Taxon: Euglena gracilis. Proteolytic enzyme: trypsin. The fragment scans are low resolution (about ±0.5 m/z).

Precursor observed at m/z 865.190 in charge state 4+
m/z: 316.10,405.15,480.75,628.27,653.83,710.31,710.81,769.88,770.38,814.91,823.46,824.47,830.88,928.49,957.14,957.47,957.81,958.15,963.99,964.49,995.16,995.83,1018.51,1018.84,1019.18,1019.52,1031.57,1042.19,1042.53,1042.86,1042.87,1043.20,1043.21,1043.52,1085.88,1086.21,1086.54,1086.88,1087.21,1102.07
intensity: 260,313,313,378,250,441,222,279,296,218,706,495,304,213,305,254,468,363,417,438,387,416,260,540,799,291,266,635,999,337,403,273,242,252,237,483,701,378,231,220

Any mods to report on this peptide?
No, none.

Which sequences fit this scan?
TTMAALYTHHQYIAGFIMTGAFAHGAIFFIR (almost certain, 99%)

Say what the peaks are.
823.46 [y7] | 480.75 [y8^2+ +H] | 1031.57 [y9 +A] | 653.83 [y12^2+ +GAF] | 770.38 [y14^2+ +MT] | 928.49 [y17^2+ +GFI] | 964.49 [y18^2+ +A] | 1102.07 [y20^2+ +YI] | 957.47 [y25^3+] | 995.16 [y26^3+ +L] | 1018.84 [y27^3+ +A] | 1042.53 [y28^3+ +A] | 1086.21 [y29^3+ +M] | 405.15 [b4] | 628.27 [b11^2+] | 830.88 [b15^2+] | 316.10 [b3-H2O]

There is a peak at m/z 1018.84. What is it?
At m/z 1018.84: y27^3+, corresponding to the last 27 residues (ALYTHHQYIAGFIMTGAFAHGAIFFIR), charge 3+.

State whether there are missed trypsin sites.
None.

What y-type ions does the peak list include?
y7, y8, y9, y12, y14, y17, y18, y20, y25, y26, y27, y28 and y29.

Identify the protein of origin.
Photosystem I P700 chlorophyll a apoprotein A2 (psaB, P19431), residues 366 to 396.